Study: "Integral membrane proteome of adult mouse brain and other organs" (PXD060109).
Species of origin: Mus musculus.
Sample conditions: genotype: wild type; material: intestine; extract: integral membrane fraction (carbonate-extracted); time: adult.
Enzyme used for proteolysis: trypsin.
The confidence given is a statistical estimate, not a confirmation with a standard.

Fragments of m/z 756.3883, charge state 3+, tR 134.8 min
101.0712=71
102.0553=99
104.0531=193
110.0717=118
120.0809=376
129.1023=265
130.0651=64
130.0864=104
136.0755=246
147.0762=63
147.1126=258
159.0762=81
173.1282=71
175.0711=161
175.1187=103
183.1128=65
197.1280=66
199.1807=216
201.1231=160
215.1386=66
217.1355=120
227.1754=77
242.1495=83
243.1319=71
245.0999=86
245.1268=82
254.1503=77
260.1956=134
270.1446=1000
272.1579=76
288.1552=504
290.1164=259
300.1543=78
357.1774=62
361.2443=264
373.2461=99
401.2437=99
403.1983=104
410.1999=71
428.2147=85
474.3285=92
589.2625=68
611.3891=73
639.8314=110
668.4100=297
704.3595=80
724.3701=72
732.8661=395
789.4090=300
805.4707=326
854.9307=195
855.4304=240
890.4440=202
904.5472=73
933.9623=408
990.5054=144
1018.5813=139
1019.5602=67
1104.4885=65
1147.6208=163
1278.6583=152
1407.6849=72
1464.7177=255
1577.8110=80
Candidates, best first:
1) SSLISAMLGEMENVHGHITIK, confident
Modifications: none
Formula: C97H163N27O31S2
Calculated mass: 2266.1450 Da
Error: -0.8 ppm
Backbone bonds with an ion: 19 of 20
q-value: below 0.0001
Precursor neutral mass: 2266.143 Da
Residues the ladder does not order: none
Annotated peaks: 270.1446 b3-18; 288.1552 b3; 933.9623 y17^2; 732.8661 y13^2; 805.4707 y7; 789.4090 y14^2; 668.4100 y6; 129.1023 y1-18; 361.2443 y3; 290.1164 int SAM; 147.1126 y1; 1464.7177 y13; 855.4304 y15^2 M+1; 199.1807 int LI-28; 890.4440 y16^2; 854.9307 y15^2; 104.0531 imm(M); 1147.6208 y10; 175.0711 b2; 201.1231 int SL; 1278.6583 y11; 990.5054 y18^2; 1018.5813 y9; 260.1956 y2; 110.0717 imm(H); 639.8314 y11^2; 130.0864 y1-17; 403.1983 int ISAM; 373.2461 a4; 102.0553 imm(E); 401.2437 b4; 474.3285 y4; 159.0762 int SA; 1577.8110 y14; 704.3595 y12^2; 300.1543 int LGE; 254.1503 int ISA-18; 227.1754 int LI; 272.1579 int ISA; 904.5472 y8; 611.3891 y5; 1407.6849 y12; 173.1282 int SL-28; 197.1280 int IT-18; 215.1386 int IT; 183.1128 int SL-18; 147.0762 a2